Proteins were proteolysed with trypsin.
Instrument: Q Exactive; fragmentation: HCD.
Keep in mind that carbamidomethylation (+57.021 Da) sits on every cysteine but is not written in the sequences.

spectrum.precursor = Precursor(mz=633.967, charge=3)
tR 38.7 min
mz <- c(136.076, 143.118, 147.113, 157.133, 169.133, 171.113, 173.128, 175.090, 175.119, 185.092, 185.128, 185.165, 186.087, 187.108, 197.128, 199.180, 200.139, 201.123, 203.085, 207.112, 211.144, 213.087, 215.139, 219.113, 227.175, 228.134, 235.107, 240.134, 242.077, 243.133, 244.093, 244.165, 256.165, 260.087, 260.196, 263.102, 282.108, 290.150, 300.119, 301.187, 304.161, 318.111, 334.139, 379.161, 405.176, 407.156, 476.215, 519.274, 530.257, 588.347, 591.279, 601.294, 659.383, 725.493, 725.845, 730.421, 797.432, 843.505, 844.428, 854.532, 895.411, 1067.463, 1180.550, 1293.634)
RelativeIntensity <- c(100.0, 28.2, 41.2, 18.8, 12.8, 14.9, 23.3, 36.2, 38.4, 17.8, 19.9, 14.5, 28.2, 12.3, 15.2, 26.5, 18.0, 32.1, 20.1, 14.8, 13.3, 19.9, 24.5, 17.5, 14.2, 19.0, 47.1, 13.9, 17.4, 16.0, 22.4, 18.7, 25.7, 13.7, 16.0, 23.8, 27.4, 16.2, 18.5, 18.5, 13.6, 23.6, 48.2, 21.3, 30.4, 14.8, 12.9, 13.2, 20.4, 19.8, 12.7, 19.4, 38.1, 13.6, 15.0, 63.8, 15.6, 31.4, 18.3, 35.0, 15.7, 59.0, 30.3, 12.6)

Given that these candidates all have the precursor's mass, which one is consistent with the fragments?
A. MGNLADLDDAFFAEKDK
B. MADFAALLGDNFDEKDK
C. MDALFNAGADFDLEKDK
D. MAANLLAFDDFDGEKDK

B, that is, MADFAALLGDNFDEKDK.

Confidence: confident
Assignments:
| m/z | ion |
|---|---|
| 147.113 | y1 |
| 175.090 | a2 |
| 187.108 | y3-NH3²⁺ |
| 203.085 | b2 |
| 318.111 | b3 |
| 519.274 | y4 |
| 895.411 | y7 |
| 1067.463 | y9 |
| 1180.550 | y10 |
| 1293.634 | y11 |